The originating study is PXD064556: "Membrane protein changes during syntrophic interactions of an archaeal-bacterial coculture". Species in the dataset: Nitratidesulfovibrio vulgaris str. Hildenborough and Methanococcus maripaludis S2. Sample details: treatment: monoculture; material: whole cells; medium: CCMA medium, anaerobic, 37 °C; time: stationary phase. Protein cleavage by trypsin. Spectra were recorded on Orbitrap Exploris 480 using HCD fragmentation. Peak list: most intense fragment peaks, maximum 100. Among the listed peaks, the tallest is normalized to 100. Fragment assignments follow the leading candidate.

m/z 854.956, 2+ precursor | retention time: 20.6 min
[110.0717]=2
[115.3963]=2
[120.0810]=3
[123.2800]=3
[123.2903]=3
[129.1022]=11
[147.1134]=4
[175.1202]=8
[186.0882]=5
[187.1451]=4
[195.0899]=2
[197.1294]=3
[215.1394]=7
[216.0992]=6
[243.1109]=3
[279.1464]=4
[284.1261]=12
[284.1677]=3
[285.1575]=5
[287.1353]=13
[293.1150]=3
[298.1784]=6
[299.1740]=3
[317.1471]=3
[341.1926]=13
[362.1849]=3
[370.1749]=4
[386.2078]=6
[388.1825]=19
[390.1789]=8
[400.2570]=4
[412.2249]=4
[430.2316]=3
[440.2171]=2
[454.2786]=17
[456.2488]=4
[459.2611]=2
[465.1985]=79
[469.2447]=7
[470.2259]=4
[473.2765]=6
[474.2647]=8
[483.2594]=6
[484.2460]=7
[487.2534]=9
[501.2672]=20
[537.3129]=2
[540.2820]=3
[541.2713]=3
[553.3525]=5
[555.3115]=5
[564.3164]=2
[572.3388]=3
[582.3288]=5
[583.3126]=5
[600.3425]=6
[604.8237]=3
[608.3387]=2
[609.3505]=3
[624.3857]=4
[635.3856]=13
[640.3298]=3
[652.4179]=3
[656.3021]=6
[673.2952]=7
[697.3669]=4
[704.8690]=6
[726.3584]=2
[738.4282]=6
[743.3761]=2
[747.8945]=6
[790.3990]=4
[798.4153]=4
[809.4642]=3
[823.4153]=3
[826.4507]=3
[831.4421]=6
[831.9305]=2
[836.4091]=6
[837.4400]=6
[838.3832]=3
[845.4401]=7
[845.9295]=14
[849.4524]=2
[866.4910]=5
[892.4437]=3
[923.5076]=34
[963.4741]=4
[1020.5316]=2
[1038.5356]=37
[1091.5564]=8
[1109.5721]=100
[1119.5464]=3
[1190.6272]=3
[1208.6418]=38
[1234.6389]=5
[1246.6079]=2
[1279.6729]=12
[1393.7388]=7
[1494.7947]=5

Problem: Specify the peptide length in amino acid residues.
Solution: 18 residues.

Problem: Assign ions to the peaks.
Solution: 147.1134 = y1 +K | 284.1677 = y2 +H | 341.1926 = y3 +G | 454.2786 = y4 +L | 553.3525 = y5 +V | 624.3857 = y6 +A | 738.4282 = y7 +N | 809.4642 = y8 +A | 866.4910 = y9 +G | 923.5076 = y10 +G | 1038.5356 = y11 +D | 1109.5721 = y12 +A | 1208.6418 = y13 +V | 604.8237 = y13²⁺ | 1279.6729 = y14 +A | 1393.7388 = y15 +N | 697.3669 = y15²⁺ | 747.8945 = y16²⁺ +T | 798.4153 = y17²⁺ +T | 215.1394 = b2 +IT | 430.2316 = b4 +TN | 501.2672 = b5 +A | 600.3425 = b6 +V | 129.1022 = y1-H2O | 849.4524 = y9-NH3 | 1020.5316 = y11-H2O | 1091.5564 = y12-H2O | 1190.6272 = y13-H2O | 197.1294 = b2-H2O | 298.1784 = b3-H2O | 412.2249 = b4-H2O | 483.2594 = b5-H2O | 484.2460 = b5-NH3 | 582.3288 = b6-H2O | 583.3126 = b6-NH3 | 187.1451 = a2 | 473.2765 = a5 | 572.3388 = a6 | 186.0882 = NA internal | 195.0899 = GH internal | 216.0992 = TN internal | 243.1109 = GAN internal | 285.1575 = NAV internal | 287.1353 = TNA internal | 317.1471 = TTN internal | 386.2078 = TNAV internal | 388.1825 = TTNA internal | 110.0717 = immonium H

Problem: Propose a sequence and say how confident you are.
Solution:
  ITTNAVADGGANAVLGHK: 99%

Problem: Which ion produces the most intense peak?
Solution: The ion y12 gives the peak at m/z 1109.5721; it corresponds to the last 12 residues (ADGGANAVLGHK), charge 1+.